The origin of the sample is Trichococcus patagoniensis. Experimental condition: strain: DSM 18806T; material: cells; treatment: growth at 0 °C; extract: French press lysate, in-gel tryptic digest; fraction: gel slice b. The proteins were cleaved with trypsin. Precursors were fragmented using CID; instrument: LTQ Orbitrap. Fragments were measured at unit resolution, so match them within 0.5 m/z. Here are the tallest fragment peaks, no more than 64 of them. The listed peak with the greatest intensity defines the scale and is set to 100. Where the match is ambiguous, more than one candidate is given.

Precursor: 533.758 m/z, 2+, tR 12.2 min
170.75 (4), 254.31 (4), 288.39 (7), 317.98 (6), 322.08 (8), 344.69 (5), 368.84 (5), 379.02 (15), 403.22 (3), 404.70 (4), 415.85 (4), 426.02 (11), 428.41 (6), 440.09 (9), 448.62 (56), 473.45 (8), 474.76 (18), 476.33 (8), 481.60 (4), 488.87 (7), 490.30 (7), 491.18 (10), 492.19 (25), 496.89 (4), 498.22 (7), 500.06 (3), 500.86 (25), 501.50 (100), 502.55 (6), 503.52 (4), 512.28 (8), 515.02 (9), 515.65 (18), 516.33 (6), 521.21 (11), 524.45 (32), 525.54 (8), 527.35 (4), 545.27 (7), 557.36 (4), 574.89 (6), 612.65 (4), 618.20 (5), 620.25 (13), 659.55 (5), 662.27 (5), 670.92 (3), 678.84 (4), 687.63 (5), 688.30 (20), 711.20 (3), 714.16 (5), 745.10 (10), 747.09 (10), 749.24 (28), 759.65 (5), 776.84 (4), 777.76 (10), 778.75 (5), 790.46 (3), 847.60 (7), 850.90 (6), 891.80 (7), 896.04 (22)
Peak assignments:
| m/z | ion |
|---|---|
| 317.98 | b3 |
| 322.08 | y2 |
| 379.02 | y3 |
| 448.62 | y7^2 |
| 492.19 | y4 |
| 524.45 | precursor-18^2 |
| 620.25 | y5 |
| 688.30 | b6 |
| 749.24 | y6 |
Possible sequences:
#1 AVM(ox)EQLGM(ox)R 99%
Calculated monoisotopic mass: 1065.4947 Da
Intensity explained: 29%
Bond coverage: 6 of 8
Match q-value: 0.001
Organism: Trichococcus patagoniensis
Precursor neutral mass: 1065.501 Da